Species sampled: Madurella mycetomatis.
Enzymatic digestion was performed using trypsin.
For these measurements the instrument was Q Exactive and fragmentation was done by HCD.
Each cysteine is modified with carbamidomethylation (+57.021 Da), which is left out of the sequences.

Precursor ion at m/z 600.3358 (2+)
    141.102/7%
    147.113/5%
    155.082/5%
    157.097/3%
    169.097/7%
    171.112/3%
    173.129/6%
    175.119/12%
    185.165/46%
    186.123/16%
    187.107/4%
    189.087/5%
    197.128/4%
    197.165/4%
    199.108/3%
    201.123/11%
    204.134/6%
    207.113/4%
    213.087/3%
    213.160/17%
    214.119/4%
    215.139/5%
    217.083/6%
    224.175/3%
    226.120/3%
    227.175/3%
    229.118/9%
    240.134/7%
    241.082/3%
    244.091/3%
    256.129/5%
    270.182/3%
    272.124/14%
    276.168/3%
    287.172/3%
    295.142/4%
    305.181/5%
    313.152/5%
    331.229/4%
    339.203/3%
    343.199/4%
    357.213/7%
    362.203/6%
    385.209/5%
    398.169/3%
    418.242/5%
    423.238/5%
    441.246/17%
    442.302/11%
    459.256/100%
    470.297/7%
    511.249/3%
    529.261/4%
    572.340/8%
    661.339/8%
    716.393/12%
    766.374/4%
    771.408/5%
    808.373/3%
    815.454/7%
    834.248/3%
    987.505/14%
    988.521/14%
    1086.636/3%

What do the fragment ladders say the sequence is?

The 2+ precursor at m/z 600.3358 corresponds to a neutral mass of 1198.657 Da.

The y-ion series, read from the C-terminus, with a start of 19.018 (water plus a proton):
y1 147.113: +128.095 = K
y2 204.134: +57.021 = G
y3 305.181: +101.047 = T
y4 362.203: +57.022 = G
y5 459.256: +97.053 = P
y6 572.340: +113.084 = L/I
y8 716.393: +144.053 = perhaps G + S (order unknown)
y(n) 987.505: +271.112 = perhaps D + R (order unknown)
From the final y ion to the full peptide (MH+): 212.16 = perhaps L/I + V (order unknown)

Take a proton (1.007) as the start and read the b series from the N-terminus:
b2 213.160: +212.153 = perhaps L/I + V (order unknown)
b3 270.182: +57.022 = G
b4 385.209: +115.027 = D

b 385.209 plus y 716.393 differs from the neutral mass plus two protons by 99.07 = V

Reading, N- to C-terminus: (212.153 Da)GDV(144.053 Da)LPGTGK (unresolved stretches are given as masses). Read L as L or I.

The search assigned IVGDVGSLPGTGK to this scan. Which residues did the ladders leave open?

212.153 = IV (calculated 212.152)
144.053 = GS (calculated 144.053)
Calculated mass 1198.656 Da; observed 1198.657 Da.

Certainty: 0.99
Fragment assignments: 147.113 y1, 204.134 y2, 305.181 y3, 362.203 y4, 459.256 y5, 572.340 y6, 716.393 y8, 987.505 y11, 213.160 b2, 270.182 b3, 385.209 b4, 186.123 y2-H2O, 187.107 y2-NH3, 287.172 y3-H2O, 441.246 y5-H2O, 185.165 a2, 357.213 a4, 155.082 int PG, 157.097 int VG, 173.129 int SL-CO, 201.123 int SL, 256.129 int PGT, 272.124 int VGD, 313.152 int PGTG